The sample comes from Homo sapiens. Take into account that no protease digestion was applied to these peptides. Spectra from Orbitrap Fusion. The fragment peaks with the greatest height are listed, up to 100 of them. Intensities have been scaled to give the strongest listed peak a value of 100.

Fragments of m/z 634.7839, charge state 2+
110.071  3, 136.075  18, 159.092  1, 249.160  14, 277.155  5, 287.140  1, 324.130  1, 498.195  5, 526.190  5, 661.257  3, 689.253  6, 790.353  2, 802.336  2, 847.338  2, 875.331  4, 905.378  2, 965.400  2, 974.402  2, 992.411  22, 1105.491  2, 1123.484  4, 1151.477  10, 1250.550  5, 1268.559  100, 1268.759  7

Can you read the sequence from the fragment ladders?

Precursor (2+) at m/z 634.7839: neutral mass 1267.553 Da.

Beginning at water plus a proton (19.018), read the y ions from the C-terminus:
y? 790.353: +771.335 = an open gap
y? 905.378: +115.025 = D
y? 992.411: +87.033 = S
y? 1105.491: +113.080 = L/I
Last y -> MH+ (whole peptide): 163.07 = Y

b series read N-terminus first; origin at a proton (1.007):
b2 277.155: +276.148 = a gap that could be L/I + Y
b? 802.336: +525.181 = an open gap
b? 965.400: +163.064 = Y
b? 1151.477: +186.077 = W
(MH+ - H2O) less the final b ion: 99.07 = V

Joining the ladders at b 802.336 and y 790.353: 323.12 = a gap that could be H + W

That gives YLSD<323.12>YWV; these steps do not settle the rest. Mass does not tell L from I, so L stands for either.

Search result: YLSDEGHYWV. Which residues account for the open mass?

EGH weighs 323.123, for the gap of 323.12.
Its calculated mass is 1267.551 Da, and the precursor gives 1267.553.

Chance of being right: 0.99
Peaks accounted for: H immonium at 110.071; Y immonium at 136.075; W immonium at 159.092; a2 at 249.160; b2 at 277.155; internal EGH at 324.130; y6 at 790.353; b7 at 802.336; y7 at 905.378; b8 at 965.400; y8-H2O at 974.402; y8 at 992.411; y9 at 1105.491; a9 at 1123.484; b9 at 1151.477; precursor at 1268.559